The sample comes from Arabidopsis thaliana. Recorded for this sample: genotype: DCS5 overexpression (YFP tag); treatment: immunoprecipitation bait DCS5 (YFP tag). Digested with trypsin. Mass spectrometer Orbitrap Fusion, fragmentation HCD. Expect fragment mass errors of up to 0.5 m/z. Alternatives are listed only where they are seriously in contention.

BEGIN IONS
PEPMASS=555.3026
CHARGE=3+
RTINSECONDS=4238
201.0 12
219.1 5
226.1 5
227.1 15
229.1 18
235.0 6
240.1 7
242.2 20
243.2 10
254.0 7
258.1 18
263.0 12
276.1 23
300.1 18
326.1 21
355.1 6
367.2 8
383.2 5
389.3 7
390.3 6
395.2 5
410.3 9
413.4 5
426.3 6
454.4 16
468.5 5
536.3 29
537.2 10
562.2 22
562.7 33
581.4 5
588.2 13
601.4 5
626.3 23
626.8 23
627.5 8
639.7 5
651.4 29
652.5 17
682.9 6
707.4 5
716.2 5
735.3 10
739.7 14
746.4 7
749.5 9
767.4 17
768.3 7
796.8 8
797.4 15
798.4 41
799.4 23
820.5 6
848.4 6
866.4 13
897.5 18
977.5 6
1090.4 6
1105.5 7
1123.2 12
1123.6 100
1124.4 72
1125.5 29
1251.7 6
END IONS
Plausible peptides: {"ADLLKPEVFDFIEK": 0.99}
Monoisotopic mass: 1662.8869 Da
Error: -0.5 ppm
Bond coverage: 11 of 13
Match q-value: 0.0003
Peptide ends: one end was not made by the enzyme
Residues the ladder does not order: P6-E7, E13-K14
Annotated peaks: 276.1 -> y2; 389.3 -> y3; 536.3 -> y4; 651.4 -> y5; 326.1 -> y5++; 798.4 -> y6; 897.5 -> y7; 1123.6 -> y9; 562.7 -> y9++; 1251.7 -> y10; 626.3 -> y10++; 682.9 -> y11++; 739.7 -> y12++; 797.4 -> y13++; 300.1 -> b3; 413.4 -> b4; 767.4 -> b7; 866.4 -> b8; 258.1 -> y2-H2O; 1105.5 -> y9-H2O; 395.2 -> b4-H2O; 848.4 -> b8-H2O; 537.2 -> y4 iso1; 768.3 -> b7 iso1; 799.4 -> y6 iso1; 1124.4 -> y9 iso1